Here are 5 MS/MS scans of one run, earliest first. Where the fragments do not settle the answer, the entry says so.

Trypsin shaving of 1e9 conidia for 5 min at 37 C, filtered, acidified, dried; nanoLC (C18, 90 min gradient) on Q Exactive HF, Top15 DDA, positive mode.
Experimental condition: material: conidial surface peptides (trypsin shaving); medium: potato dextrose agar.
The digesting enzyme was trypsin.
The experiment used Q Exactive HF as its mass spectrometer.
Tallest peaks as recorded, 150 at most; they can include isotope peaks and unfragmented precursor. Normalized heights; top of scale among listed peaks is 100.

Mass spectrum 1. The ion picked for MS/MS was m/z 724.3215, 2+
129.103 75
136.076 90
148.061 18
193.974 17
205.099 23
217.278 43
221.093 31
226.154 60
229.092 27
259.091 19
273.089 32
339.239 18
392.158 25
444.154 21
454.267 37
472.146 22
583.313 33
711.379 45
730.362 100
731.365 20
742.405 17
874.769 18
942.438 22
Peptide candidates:
1) YGGNNPDPKLDEE, 90%
Labelled peaks: y6+ 730.362 | immonium Y 136.076 | internal DPKL 454.267 | internal PKLDE 583.313 | b2+ 221.093 | internal GGN 229.092 | b4+ 392.158 | y8+ 942.438 | y6+ isotope 731.365 | y2-H2O+ 259.091 | y1+ 148.061 | internal PKL 339.239

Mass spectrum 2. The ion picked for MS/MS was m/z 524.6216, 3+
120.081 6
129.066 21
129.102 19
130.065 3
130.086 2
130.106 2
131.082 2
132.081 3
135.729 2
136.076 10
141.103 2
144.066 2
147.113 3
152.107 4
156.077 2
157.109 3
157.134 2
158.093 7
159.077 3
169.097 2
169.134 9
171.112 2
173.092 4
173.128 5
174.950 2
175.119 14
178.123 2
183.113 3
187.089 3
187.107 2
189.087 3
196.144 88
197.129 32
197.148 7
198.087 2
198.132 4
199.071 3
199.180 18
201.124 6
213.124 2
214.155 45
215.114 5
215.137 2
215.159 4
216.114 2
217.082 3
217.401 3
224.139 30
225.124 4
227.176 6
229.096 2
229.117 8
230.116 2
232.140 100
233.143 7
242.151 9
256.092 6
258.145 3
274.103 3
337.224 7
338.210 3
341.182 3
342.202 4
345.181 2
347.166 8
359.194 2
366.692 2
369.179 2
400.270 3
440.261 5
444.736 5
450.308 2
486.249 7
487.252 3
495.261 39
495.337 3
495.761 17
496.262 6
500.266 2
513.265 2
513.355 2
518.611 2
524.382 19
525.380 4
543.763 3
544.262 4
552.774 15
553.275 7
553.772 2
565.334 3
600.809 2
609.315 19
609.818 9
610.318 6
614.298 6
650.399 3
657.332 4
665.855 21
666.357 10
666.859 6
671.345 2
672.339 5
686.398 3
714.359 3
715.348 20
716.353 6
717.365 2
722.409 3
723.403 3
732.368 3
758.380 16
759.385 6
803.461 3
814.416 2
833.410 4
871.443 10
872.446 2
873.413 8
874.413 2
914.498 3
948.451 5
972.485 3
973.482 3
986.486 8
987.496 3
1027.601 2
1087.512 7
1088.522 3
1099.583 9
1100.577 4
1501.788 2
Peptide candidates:
1) QIILDTGVTQRDGR, 75%
Labelled peaks: y2+ 232.140 | a2+ 214.155 | y9++ 495.261 | b2-H2O+ 224.139 | y12++ 665.855 | y6-NH3+ 715.348 | y11++ 609.315 | internal II-CO 199.180 | y9++ isotope 495.761 | y10++ 552.774 | y1+ 175.119 | y12++ isotope 666.357 | y8-NH3+ 871.443 | y11++ isotope 609.818 | b2+ 242.151 | internal LD 229.117 | y3+ 347.166 | y2+ isotope 233.143 | y10-NH3+ 1087.512 | b3-H2O+ 337.224 | y1-NH3+ 158.093 | y10++ isotope 553.275 | y5-NH3+ 614.298 | y9++ 2nd isotope 496.262 | internal VT 201.124 | y12++ 2nd isotope 666.859 | internal II 227.176 | internal DTG-H2O 256.092 | y6-NH3+ isotope 716.353 | y11++ 2nd isotope 610.318 | y8++ 444.736 | internal VT-CO 173.128 | y2-NH3+ 215.114 | b2-NH3+ 225.124 | a2+ isotope 215.159 | internal ILD 342.202 | y10-NH3++ 544.262 | y10-NH3+ isotope 1088.522 | y6+ 732.368 | internal TG 159.077 | internal DTG 274.103 | b5-H2O+ 565.334 | y10-H2O++ 543.763 | y6-H2O+ 714.359 | b3-NH3+ 338.210 | internal DT 217.082 | y9-NH3+ isotope 973.482 | internal VT-H2O 183.113 | y9-NH3+ 972.485 | b7-H2O+ 723.403 | y13++ 722.409 | y1-H2O+ 157.109 | internal DT-H2O 199.071 | internal TGV 258.145 | internal DT-CO 189.087 | y7-NH3+ 814.416 | y8-NH3+ isotope 872.446 | internal TQ 230.116 | y10++ 2nd isotope 553.772 | y6++ 366.692 | internal TGVT 359.194 | b4-H2O+ 450.308 | y11-NH3++ 600.809 | internal TG-CO 131.082

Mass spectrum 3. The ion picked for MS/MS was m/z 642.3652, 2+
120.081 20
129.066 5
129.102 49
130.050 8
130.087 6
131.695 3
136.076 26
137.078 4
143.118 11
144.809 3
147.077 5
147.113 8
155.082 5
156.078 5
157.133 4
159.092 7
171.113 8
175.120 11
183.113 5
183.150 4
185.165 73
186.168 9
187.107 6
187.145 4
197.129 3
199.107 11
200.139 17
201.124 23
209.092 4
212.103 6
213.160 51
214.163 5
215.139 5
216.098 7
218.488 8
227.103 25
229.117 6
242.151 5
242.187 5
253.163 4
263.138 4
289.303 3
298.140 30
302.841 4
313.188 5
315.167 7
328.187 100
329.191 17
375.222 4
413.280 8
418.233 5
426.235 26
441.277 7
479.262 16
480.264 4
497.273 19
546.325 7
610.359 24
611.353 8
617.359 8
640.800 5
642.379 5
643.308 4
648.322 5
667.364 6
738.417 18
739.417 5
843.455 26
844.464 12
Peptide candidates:
1) IVDIPEAKALGAS, 98%
Labelled peaks: b3+ 328.187 | a2+ 185.165 | b2+ 213.160 | internal PEA 298.140 | y9+ 843.455 | internal PEAK 426.235 | internal PEAKAL 610.359 | internal PEAKA 497.273 | b7+ 738.417 | b3+ isotope 329.191 | y9+ isotope 844.464 | a2+ isotope 186.168 | y7+ 617.359 | b4+ 441.277 | y3-H2O+ 216.098 | y6+ 546.325 | b6+ 667.364 | internal ALGA 313.188 | internal ALG 242.151 | b7+ isotope 739.417 | y5+ 418.233 | b2+ isotope 214.163

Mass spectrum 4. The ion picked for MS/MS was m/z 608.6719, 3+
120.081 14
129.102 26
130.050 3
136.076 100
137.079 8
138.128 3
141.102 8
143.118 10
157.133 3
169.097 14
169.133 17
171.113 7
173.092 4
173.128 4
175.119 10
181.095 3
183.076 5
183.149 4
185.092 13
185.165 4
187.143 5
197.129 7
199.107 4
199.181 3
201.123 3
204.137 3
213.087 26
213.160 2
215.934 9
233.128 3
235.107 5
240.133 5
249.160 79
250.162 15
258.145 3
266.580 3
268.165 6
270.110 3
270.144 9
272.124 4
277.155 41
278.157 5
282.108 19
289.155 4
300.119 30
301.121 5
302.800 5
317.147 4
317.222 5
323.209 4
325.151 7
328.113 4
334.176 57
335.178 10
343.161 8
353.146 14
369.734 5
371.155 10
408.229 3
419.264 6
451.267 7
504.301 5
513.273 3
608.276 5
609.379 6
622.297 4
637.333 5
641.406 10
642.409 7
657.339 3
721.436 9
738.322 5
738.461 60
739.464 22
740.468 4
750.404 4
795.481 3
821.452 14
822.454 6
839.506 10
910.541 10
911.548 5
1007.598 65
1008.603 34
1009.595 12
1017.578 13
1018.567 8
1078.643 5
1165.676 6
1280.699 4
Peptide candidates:
1) YLGLPDSAPATPPKQLR, 50%
2) YIGLPDSAPATPPKQLR, 50%
Labelled peaks (first sequence): immonium Y 136.076 | a2+ 249.160 | y9+ 1007.598 | y6+ 738.461 | b3+ 334.176 | b2+ 277.155 | y9+ isotope 1008.603 | internal PDS 300.119 | internal PD 213.087 | y6+ isotope 739.464 | internal PDS-H2O 282.108 | a2+ isotope 250.162 | internal AP 169.097 | internal PD-CO 185.092 | b3+ isotope 335.178 | y8+ 910.541 | y1+ 175.119 | internal PDSA 371.155 | y7+ 839.506 | y5+ 641.406 | internal LG-CO 143.118 | internal PAT 270.144 | y6-NH3+ 721.436 | internal AP-CO 141.102 | immonium Y isotope 137.079 | y5+ isotope 642.409 | internal LG 171.113 | internal PPKQ 451.267 | internal GLP 268.165 | y11+ 1165.676 | y8+ isotope 911.548 | internal APA 240.133 | y9++ 504.301 | internal PDS isotope 301.121 | y10+ 1078.643 | y6++ 369.734 | b2+ isotope 278.157 | internal AT 173.092 | y12+ 1280.699 | y6+ 2nd isotope 740.468 | internal PPK 323.209 | internal TP 199.107 | internal TP-H2O 181.095

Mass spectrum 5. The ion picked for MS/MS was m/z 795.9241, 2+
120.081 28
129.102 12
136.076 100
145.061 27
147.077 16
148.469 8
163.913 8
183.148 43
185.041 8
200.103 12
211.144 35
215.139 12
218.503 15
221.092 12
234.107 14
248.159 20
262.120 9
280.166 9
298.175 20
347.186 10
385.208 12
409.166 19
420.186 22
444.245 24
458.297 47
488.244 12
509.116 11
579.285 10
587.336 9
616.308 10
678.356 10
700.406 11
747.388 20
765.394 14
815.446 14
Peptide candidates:
1) YGAQITIVVDSPISGA, 45%
2) YGAQITLVVDSPISGA, 45%
Labelled peaks (first sequence): immonium Y 136.076 | y5+ 444.245 | b4+ 420.186 | internal SPI 298.175 | y2+ 147.077 | y3+ 234.107 | b2+ 221.092 | internal SPIS 385.208 | b6-H2O+ 616.308 | y4+ 347.186 | internal SPI-H2O 280.166